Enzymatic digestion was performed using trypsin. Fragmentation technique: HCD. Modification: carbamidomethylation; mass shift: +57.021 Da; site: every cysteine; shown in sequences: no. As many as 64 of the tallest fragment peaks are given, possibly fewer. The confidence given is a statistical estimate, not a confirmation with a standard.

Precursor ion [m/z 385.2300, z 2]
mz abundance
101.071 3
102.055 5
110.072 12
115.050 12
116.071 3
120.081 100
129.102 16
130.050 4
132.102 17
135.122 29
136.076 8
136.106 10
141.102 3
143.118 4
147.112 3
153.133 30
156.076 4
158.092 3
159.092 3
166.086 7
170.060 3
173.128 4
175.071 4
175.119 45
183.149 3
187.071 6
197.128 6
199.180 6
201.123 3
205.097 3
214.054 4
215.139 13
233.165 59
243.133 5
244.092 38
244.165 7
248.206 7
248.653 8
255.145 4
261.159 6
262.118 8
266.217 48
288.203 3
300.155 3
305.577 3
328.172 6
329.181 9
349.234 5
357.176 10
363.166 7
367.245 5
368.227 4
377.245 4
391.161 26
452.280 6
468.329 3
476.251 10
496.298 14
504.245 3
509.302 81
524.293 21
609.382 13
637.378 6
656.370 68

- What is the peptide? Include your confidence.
  IFGGEIK[+6.0201] (0.99)

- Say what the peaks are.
  y1 at 153.133, y2 at 266.217, y4 at 452.280, y5 at 509.302, y6 at 656.370, b2 at 261.159, b5 at 504.245, y1-H2O at 135.122, y1-NH3 at 136.106, y2-H2O at 248.206, y3-H2O at 377.245, a2 at 233.165, a5 at 476.251, int(GG) at 115.050, int(GE) at 187.071, int(FG) at 205.097, int(EI-CO) at 215.139, int(EI) at 243.133, int(GGE) at 244.092, int(FGG) at 262.118, int(GEI) at 300.155, int(GGEI) at 357.176, int(FGGE) at 391.161, imm(E) at 102.055, imm(F) at 120.081

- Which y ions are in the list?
  y1, y2, y4, y5 and y6.

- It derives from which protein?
  Protein disulfide-isomerase (P4hb, P09103), residues 250 to 256.

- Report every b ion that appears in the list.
  b2 and b5.